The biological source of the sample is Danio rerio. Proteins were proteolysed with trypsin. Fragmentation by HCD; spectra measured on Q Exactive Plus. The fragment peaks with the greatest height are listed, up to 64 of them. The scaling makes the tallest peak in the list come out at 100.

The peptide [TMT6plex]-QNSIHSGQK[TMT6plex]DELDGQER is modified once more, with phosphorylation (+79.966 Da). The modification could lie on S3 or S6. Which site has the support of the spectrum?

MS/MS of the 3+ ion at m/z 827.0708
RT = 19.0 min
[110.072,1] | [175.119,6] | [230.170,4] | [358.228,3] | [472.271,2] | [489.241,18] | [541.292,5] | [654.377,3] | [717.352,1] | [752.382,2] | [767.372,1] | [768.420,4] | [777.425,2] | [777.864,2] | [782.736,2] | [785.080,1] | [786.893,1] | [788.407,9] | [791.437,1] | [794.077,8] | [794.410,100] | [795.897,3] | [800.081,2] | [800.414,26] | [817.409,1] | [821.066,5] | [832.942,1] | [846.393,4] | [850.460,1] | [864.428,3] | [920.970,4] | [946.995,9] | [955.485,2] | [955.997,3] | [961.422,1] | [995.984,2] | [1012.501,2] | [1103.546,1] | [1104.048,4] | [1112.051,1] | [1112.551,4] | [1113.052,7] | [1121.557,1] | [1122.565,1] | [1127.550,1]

It is on S3, making the peptide [TMT6plex]-QNS[Phospho]IHSGQK[TMT6plex]DELDGQER. The fragment evidence, y12 2+ at 795.897, y13 2+ at 864.428 and y14 2+ at 920.970, agrees with S3 but not with S6.

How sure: secure
What each peak is: y1 +R at 175.119 | y4 +GQE at 489.241 | y6 +LD at 717.352 | y7 +E at 846.393 | y8 +D at 961.422 | y11 2+ +GQK[TMT6plex] at 752.382 | y12 2+ +S at 795.897 | y13 2+ +H at 864.428 | y14 2+ +I at 920.970 | b1 +[TMT6plex]-Q at 358.228 | b2 +N at 472.271 | b10 2+ at 817.409 | b13 2+ +ELD at 995.984 | y12-H2O 2+ at 786.893 | y15-H3PO4 2+ at 955.485 | y16-H3PO4 2+ at 1012.501 | b3-H3PO4 at 541.292 | b4-H3PO4 at 654.377 | b5-H3PO4 at 791.437 | b10-H3PO4 2+ at 768.420 | b11-H3PO4 2+ at 832.942 | b13-H3PO4 2+ at 946.995 | b16-H3PO4 2+ at 1104.048 | precursor-H3PO4 3+ at 794.410 | precursor-H2O 3+ at 821.066 | imm. H at 110.072 | cleaved tag at 230.170